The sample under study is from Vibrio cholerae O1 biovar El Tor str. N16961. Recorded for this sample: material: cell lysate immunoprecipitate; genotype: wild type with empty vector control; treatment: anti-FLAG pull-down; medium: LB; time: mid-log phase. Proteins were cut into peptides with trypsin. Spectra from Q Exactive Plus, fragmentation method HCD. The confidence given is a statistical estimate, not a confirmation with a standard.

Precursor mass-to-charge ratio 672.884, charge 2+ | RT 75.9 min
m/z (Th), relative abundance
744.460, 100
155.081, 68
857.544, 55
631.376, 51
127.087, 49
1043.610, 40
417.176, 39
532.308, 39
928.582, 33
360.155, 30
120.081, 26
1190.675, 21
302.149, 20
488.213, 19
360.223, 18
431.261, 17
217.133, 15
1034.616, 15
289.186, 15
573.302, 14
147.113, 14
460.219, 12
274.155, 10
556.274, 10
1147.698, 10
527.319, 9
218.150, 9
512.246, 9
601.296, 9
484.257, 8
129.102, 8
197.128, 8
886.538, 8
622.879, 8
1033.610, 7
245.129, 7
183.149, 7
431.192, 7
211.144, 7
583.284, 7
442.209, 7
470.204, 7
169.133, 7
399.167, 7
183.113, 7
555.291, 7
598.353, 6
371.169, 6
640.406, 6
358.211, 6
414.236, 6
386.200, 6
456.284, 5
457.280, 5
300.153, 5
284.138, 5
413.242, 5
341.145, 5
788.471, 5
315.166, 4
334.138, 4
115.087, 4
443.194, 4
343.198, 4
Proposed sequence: GPFDAILVTAAAAK, confident, 99%
Molecular formula: C62H101N15O18 | Bond coverage: 12 of 13 | Protein's organism: Vibrio cholerae | Precursor neutral mass: 1343.753 Da
Fragment assignments: 120.081 is immonium F, 127.087 is a2, 129.102 is y1-H2O, 147.113 is y1, 155.081 is b2, 217.133 is internal-PF-CO, 218.150 is y2, 245.129 is internal-PF, 274.155 is a3, 284.138 is b3-H2O, 289.186 is y3, 300.153 is internal-DAI, 302.149 is b3, 315.166 is internal-TAAA, 334.138 is internal-FDA, 343.198 is y4-NH3, 360.155 is internal-PFD, 360.223 is y4, 399.167 is b4-H2O, 413.242 is internal-DAIL, 414.236 is y5-NH3, 417.176 is b4, 431.192 is internal-PFDA, 431.261 is y5, 456.284 is y10-NH3++, 460.219 is a5, 470.204 is b5-H2O, 488.213 is b5, 532.308 is y6, 573.302 is a6, 583.284 is b6-H2O, 601.296 is b6, 631.376 is y7, 744.460 is y8, 857.544 is y9, 928.582 is y10, 1043.610 is y11, 1190.675 is y12